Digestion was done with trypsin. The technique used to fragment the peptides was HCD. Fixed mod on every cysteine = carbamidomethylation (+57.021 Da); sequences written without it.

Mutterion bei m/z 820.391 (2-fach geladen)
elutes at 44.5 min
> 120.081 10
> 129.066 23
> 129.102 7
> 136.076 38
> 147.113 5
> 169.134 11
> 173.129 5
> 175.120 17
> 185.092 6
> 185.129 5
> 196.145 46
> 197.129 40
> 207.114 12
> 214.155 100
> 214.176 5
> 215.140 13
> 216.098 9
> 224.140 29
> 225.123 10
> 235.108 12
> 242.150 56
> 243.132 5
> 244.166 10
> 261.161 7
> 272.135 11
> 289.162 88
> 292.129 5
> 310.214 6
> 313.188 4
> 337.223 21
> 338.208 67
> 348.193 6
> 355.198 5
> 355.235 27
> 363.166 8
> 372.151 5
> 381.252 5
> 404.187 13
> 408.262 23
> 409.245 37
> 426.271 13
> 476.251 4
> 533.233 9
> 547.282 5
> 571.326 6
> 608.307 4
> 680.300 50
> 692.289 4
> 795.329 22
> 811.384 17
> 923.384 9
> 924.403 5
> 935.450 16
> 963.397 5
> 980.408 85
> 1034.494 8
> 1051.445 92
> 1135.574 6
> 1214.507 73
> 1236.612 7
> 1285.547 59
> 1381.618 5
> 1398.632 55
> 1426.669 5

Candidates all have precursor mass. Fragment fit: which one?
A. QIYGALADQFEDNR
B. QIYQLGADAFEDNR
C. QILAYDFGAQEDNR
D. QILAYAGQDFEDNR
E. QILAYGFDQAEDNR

Chosen: D (QILAYAGQDFEDNR). A count of matched b and y ions gives 9 for A, 8 for B, 12 for C, 15 for D and 12 for E.

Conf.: very high
Fragment assignments: {"214.155": "a2+", "1051.445": "y9+", "289.162": "y2+", "980.408": "y8+", "1214.507": "y10+", "338.208": "b3-NH3+", "1285.547": "y11+", "242.150": "b2+", "1398.632": "y12+", "680.300": "y5+", "136.076": "imm. Y", "409.245": "b4-NH3+", "224.140": "b2-H2O+", "355.235": "b3+", "408.262": "b4-H2O+", "129.066": "int AG", "795.329": "y6+", "337.223": "b3-H2O+", "811.384": "prec-H2O++", "175.120": "y1+", "404.187": "y3+", "426.271": "b4+", "235.108": "int AY", "207.114": "int AY-CO", "272.135": "y2-NH3+", "225.123": "b2-NH3+", "120.081": "imm. F", "533.233": "y4+", "923.384": "y7+", "363.166": "int AYAG", "348.193": "int LAY", "571.326": "b5-H2O+", "185.129": "int LA", "292.129": "int YAG", "372.151": "int AGQD"}